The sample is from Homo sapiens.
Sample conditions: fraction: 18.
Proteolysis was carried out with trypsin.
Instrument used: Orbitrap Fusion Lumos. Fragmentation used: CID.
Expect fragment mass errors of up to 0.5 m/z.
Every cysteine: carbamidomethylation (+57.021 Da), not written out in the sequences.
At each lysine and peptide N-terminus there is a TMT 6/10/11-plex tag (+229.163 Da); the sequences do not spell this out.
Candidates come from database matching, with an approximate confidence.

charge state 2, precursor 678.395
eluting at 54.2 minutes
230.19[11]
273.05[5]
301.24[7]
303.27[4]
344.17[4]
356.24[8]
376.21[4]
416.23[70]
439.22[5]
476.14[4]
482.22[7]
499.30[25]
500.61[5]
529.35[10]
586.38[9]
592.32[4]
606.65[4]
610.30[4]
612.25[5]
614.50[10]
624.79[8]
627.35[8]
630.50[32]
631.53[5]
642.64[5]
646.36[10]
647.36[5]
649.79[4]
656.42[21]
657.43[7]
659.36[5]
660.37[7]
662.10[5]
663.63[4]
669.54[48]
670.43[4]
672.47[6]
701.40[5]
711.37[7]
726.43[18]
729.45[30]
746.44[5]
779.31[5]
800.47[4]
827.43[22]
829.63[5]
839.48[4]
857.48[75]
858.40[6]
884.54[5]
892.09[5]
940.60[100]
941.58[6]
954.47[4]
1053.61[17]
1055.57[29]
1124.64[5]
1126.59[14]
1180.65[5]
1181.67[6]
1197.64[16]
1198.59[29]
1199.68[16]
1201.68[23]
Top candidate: ADLTVQPVAGR 99%
Modifications: only the fixed ones
Theoretical neutral mass: 1354.7772 Da
Explained intensity: 65%
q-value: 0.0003
Measured neutral mass: 1354.775 Da
Peaks accounted for:
b1 301.24
y3 303.27
b2 416.23
y5-NH3 482.22
y5 499.30
b3 529.35
y6-NH3 610.30
y6 627.35
b4 630.50
b4 M+1 631.53
precursor-H2O 2+ 669.54
a5 701.40
b5-H2O 711.37
y7 726.43
b5 729.45
y8 827.43
b6-H2O 839.48
b6 857.48
b6 M+1 858.40
y9 940.60
y9 M+1 941.58
b7 954.47
b8 1053.61
y10 1055.57
b9 1124.64
b10 1181.67